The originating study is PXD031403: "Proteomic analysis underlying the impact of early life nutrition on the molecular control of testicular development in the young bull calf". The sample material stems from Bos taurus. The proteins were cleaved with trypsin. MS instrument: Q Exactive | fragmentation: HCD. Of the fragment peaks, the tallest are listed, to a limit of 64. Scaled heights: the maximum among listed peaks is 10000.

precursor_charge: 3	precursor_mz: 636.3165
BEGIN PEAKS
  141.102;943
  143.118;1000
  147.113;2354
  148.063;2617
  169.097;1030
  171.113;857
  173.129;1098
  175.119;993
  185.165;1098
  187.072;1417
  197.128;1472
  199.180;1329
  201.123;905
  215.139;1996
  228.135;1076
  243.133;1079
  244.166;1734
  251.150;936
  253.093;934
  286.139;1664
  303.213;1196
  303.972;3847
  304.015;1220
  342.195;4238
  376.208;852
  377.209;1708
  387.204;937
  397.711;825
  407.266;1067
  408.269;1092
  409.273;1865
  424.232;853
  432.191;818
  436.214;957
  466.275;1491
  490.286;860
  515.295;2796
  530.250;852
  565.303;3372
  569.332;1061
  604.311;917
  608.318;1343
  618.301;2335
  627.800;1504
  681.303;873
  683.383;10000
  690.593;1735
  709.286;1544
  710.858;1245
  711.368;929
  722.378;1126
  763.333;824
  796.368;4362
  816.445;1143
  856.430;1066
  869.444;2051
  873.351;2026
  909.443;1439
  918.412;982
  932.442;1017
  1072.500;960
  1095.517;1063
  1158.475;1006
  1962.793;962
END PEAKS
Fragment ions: 143.118 = a2, 147.113 = y1, 171.113 = b2, 303.213 = y2, 342.195 = y6^2, 397.711 = y7-H2O^2, 515.295 = y4, 683.383 = y6, 796.368 = b7, 869.444 = y8, 909.443 = b8, 1095.517 = b10
Candidate peptides:
#1 VAHDLMEIEGEPAPDRK 99%
Monoisotopic mass: 1905.9255 Da | Matched intensity: 32% | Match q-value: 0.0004 | Source protein: Microtubule actin crosslinking factor 1 (MACF1, A0AAA9T0L5) | Position in protein: 4061-4077 | Species: Bos taurus